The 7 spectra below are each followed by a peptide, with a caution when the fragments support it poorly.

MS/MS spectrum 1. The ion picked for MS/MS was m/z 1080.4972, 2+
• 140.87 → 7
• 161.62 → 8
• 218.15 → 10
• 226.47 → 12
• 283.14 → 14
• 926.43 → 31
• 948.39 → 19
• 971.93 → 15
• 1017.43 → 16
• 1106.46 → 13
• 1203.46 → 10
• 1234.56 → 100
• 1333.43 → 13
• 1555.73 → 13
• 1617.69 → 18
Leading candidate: GPQLFHMDPSGTFVQYDAK, carrying a sodium ion in place of a proton (+21.982 Da) at an undetermined site
Match confidence: 0.40
Lower-ranked matches: another sequence or form (0.60)
Matched peaks:
218.15,y2
1234.56,y11
1617.69,y14
283.14,b3
926.43,b8
971.93,b17++

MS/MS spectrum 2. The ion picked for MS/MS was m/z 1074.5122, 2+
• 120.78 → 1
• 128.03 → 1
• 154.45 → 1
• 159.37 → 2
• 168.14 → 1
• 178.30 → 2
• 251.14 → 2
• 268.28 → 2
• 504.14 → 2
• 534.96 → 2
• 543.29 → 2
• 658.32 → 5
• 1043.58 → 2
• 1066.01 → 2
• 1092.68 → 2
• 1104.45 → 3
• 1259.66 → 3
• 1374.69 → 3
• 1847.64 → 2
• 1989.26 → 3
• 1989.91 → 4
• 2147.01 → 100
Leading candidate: LRSADDDDTDFVLPHFQR via the M+1 peak
Match confidence: 0.90
Matched intensity: 12%
Matched peaks:
1043.58,y8
1259.66,y10
1374.69,y11
543.29,b5
658.32,b6
1104.45,b10

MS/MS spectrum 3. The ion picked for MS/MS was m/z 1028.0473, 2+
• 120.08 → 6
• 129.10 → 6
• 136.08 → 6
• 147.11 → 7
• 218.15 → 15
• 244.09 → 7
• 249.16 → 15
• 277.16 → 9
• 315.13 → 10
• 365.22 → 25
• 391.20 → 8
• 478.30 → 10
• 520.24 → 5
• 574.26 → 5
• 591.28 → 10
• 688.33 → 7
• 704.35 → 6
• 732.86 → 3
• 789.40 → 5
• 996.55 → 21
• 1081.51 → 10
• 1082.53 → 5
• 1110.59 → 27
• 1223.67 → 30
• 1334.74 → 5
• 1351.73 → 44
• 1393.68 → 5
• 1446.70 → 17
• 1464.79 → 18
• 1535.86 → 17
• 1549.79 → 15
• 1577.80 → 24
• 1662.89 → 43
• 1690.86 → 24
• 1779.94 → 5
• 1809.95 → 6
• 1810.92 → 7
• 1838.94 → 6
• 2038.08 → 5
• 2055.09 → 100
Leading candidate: unknown

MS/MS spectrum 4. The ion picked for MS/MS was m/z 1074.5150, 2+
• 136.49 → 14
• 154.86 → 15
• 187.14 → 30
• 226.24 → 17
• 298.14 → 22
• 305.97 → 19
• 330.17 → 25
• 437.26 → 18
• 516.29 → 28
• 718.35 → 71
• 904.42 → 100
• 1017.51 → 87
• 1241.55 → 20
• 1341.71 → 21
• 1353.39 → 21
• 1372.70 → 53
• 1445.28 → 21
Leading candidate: TLDMGQENLQLWSDNNIR via the M+1 peak
Match confidence: 0.90
Matched intensity: 68%
Matched peaks:
516.29,y4
718.35,y6
904.42,y7
1017.51,y8
1372.70,y11
330.17,b3
187.14,a2

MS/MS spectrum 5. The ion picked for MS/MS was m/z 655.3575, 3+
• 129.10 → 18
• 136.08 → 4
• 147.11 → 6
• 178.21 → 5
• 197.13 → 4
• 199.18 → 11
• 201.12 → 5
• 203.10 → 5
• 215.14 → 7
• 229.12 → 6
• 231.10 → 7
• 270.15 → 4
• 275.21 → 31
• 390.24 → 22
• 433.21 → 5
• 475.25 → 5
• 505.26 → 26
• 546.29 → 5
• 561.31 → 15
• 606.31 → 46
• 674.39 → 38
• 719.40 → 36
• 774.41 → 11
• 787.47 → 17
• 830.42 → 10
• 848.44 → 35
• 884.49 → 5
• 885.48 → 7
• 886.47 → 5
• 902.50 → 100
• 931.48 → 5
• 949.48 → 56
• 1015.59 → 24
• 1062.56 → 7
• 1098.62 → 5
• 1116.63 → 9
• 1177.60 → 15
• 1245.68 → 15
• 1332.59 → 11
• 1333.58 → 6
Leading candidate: KPATYLLDITELTN(+0.98)DKK
Match confidence: 0.99
Matched intensity: 92%
Matched peaks:
147.11,y1
275.21,y2
390.24,y3
505.26,y4
606.31,y5
719.40,y6
848.44,y7
949.48,y8
475.25,y8++
1062.56,y9
1177.60,y10
561.31,b5
674.39,b6
787.47,b7
902.50,b8
1015.59,b9
1116.63,b10
1245.68,b11
129.10,y1-H2O
830.42,y7-H2O
931.48,y8-H2O
884.49,b8-H2O
885.48,b8-NH3
1098.62,b10-H2O
197.13,internal-IT-H2O
201.12,internal-LD-CO
203.10,internal-TE-CO
215.14,internal-IT
229.12,internal-LD
231.10,internal-TE
270.15,internal-PAT
433.21,internal-PATY
546.29,internal-PATYL
136.08,imm(Y)

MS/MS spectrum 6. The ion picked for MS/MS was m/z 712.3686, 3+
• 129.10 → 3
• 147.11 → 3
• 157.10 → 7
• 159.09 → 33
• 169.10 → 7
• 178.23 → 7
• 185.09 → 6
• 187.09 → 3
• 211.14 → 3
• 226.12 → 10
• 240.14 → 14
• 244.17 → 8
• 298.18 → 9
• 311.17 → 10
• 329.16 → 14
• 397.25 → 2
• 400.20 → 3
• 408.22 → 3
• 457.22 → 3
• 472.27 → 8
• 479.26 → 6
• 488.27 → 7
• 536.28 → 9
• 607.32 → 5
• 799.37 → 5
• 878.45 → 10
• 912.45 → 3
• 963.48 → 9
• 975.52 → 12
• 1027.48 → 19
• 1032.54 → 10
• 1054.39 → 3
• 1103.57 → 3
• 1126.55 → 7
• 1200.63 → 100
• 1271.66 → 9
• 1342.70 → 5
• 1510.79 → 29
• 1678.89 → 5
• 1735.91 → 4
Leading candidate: AAWAGPAPAAAPAGPP(+15.99)GPHWLR
Match confidence: 0.50
Lower-ranked matches: AAWAGPAPAAAPAGPPGPHW(+15.99)LR (0.15); another sequence or form (0.35)
Matched peaks (first sequence):
975.52,y8
488.27,y8++
1200.63,y11
1271.66,y12
1342.70,y13
1510.79,y15
1678.89,y17
1735.91,y18
329.16,b3
400.20,b4
457.22,b5
1103.57,b13
169.10,internal-PA
226.12,internal-AGP
240.14,internal-APA
311.17,internal-APAA
479.26,internal-PAPAAA
159.09,imm(W)

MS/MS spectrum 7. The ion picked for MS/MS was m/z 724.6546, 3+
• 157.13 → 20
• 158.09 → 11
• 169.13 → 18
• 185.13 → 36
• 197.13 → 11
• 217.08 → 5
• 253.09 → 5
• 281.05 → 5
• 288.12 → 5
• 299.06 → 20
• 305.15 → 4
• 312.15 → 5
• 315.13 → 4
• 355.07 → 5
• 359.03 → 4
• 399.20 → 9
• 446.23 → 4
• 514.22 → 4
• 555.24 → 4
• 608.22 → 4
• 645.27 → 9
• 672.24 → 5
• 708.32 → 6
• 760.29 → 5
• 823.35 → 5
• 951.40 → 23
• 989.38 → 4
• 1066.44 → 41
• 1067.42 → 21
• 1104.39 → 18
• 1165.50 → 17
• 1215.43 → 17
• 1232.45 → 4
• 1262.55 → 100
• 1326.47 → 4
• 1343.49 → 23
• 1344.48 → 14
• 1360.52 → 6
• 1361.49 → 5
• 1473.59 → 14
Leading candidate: IAVTDAQLQQN(+0.98)NDDMDHDK
Match confidence: 0.80
Lower-ranked matches: IAVTDAQLQQNN(+0.98)DDMDHDK (0.15)
Matched peaks (first sequence):
399.20,y3
514.22,y4
645.27,y5
760.29,y6
989.38,y8
1104.39,y9
1232.45,y10
1360.52,y11
1473.59,y12
185.13,b2
1215.43,y10-NH3
608.22,y10-NH3++
1343.49,y11-NH3
672.24,y11-NH3++
157.13,a2
288.12,internal-TDA
315.13,internal-DAQ

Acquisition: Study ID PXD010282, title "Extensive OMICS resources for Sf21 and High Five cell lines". The study's record names Spodoptera frugiperda and Trichoplusia ni. The protein sample was treated with trypsin for digestion. Multiply charged fragments may be listed at their singly charged m/z, since the data were charge-deconvoluted.